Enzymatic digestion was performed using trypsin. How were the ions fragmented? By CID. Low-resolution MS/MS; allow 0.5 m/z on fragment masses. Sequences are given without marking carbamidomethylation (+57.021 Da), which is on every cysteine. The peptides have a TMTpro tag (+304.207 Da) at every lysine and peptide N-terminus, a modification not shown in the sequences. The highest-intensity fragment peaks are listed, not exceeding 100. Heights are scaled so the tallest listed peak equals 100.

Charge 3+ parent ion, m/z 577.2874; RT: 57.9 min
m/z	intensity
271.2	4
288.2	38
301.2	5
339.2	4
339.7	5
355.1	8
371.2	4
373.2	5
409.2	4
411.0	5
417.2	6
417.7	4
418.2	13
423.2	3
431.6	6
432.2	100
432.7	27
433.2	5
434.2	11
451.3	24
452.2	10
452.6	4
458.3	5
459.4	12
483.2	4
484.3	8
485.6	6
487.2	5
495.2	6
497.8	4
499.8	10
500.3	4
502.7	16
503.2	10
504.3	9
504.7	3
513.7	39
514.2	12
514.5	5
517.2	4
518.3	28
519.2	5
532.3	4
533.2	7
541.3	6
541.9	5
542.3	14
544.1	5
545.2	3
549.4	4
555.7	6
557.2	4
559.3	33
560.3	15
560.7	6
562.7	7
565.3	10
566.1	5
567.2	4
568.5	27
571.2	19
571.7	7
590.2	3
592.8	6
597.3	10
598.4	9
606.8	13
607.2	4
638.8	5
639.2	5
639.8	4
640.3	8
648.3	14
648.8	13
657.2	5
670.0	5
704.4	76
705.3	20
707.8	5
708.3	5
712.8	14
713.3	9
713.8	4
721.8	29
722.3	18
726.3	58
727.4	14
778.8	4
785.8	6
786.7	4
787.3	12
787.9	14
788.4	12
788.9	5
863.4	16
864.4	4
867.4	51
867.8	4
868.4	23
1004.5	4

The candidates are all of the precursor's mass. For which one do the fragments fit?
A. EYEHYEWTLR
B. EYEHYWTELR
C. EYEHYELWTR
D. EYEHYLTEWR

Choice B (EYEHYWTELR).

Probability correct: 99%
Interpreted peaks: 288.2 [y2], 417.2 [y3], 432.2 [b4(2+)], 434.2 [b1 or y6(2+)], 500.3 [y4-18], 502.7 [y7(2+)], 513.7 [b5(2+)], 518.3 [y4], 519.2 [y4 M+1], 597.3 [b2], 606.8 [b6(2+)], 704.4 [y5], 705.3 [y5 M+1], 712.8 [b8-18(2+)], 721.8 [b8(2+)], 726.3 [b3], 727.4 [b3 M+1], 863.4 [b4], 864.4 [b4 M+1], 867.4 [y6], 1004.5 [y7]